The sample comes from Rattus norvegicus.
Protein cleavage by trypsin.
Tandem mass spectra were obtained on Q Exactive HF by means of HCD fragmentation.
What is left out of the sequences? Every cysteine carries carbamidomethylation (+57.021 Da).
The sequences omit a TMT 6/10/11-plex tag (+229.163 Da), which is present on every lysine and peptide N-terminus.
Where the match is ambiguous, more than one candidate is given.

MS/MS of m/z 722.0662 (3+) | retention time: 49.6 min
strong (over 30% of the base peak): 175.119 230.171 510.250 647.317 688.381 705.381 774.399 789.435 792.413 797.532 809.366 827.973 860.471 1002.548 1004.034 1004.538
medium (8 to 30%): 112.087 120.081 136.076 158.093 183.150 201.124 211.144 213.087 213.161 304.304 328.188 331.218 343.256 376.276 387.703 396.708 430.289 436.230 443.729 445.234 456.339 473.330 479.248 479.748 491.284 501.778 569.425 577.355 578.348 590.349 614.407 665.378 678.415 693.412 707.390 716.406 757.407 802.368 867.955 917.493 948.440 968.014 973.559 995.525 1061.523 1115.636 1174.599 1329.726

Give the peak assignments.
y(1) +R 175.119
y(4) +MFG 510.250
y(7) +PSD 809.366
y(12)^2 688.381
y(15)^2 +FPD 867.955
y(16)^2 +V 917.493
b(1) +T 331.218
b(2) +V 430.289
b(3) +F 577.355
b(5) +PD 789.435
b(6) +A 860.471
b(7) +I 973.559
b(10)^2 +IIR 678.415
b(13)^2 +PSD 827.973
y(1)-NH3 158.093
y(8)-NH3 948.440
y(9)-NH3 1061.523
y(10)-NH3 1174.599
imm. R-NH3 112.087
imm. F 120.081
whole tag 230.171

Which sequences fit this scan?
TVFPDAIIIRPSDMFGR - high

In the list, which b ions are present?
b1, b2, b3, b5, b6, b7, b10 and b13.